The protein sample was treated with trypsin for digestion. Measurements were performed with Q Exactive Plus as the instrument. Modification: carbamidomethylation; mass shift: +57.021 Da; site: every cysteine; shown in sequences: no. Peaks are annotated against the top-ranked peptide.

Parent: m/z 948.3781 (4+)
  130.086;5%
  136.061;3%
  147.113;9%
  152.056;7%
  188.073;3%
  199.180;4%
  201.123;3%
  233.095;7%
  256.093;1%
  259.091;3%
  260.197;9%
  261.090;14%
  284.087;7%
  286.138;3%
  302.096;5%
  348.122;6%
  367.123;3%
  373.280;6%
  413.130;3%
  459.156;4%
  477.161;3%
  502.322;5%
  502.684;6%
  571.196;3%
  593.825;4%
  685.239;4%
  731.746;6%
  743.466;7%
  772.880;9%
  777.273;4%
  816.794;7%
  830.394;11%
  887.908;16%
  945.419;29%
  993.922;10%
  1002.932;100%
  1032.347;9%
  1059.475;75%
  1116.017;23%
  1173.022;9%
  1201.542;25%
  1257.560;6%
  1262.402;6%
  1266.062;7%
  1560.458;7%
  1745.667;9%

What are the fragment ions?
147.113 is y1 +K, 260.197 is y2 +I, 373.280 is y3 +L, 502.322 is y4 +E, 743.466 is y6 +QL, 593.825 is y10++, 772.880 is y13++ +NED, 830.394 is y14++ +D, 887.908 is y15++ +D, 945.419 is y16++ +D, 1002.932 is y17++ +D, 1059.475 is y18++ +L, 1116.017 is y19++ +L, 261.090 is b2 +ME, 348.122 is b3 +S, 477.161 is b4 +E, 777.273 is b8, 1560.458 is b15, 130.086 is y1-NH3, 993.922 is y17-H2O++, 1257.560 is y22-H2O++, 459.156 is b4-H2O, 1032.347 is b11-H3PO4, 233.095 is a2, 259.091 is internal EE, 286.138 is internal GDL, 302.096 is internal ADD

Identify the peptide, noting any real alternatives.
MESEGGADDS(ph)AEEGDLLDDDDNEDRGDDQLELIK [99%]